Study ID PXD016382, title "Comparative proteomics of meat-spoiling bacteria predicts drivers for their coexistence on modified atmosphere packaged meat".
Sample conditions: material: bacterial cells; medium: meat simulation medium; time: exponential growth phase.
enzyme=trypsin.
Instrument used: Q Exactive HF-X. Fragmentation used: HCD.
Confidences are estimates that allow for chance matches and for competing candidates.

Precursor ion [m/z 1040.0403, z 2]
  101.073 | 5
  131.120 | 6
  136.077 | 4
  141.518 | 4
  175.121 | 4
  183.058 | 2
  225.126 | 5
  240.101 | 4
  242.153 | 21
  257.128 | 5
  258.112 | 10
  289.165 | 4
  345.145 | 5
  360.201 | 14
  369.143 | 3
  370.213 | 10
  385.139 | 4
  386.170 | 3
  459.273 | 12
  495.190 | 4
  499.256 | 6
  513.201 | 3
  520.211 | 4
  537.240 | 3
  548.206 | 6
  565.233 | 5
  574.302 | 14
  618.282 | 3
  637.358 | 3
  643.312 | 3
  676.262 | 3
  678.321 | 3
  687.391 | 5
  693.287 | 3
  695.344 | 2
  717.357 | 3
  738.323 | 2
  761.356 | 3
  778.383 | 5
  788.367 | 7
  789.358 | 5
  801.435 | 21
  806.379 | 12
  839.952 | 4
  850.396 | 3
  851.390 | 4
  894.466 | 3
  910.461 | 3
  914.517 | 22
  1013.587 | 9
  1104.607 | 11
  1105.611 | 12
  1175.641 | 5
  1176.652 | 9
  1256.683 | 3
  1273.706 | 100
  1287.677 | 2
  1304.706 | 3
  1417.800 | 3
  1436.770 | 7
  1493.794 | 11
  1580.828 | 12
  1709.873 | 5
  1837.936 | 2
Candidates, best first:
  LQQESGYPYVINIDVANR: very strong, 99%
Precursor error: +11.0 ppm
Identified fragments: 175.121 = y1; 289.165 = y2; 360.201 = y3; 459.273 = y4; 574.302 = y5; 687.391 = y6; 801.435 = y7; 914.517 = y8; 1013.587 = y9; 1176.652 = y10; 1273.706 = y11; 637.358 = y11++; 1436.770 = y12; 1493.794 = y13; 1580.828 = y14; 1709.873 = y15; 1837.936 = y16; 242.153 = b2; 370.213 = b3; 499.256 = b4; 643.312 = b6; 806.379 = b7; 1256.683 = y11-NH3; 910.461 = y16-H2O++; 225.126 = b2-NH3; 788.367 = b7-H2O; 789.358 = b7-NH3; 778.383 = a7; 240.101 = int. QE-H2O; 257.128 = int. QQ; 258.112 = int. QE; 345.145 = int. QES; 386.170 = int. QQE; 101.073 = immonium Q; 136.077 = immonium Y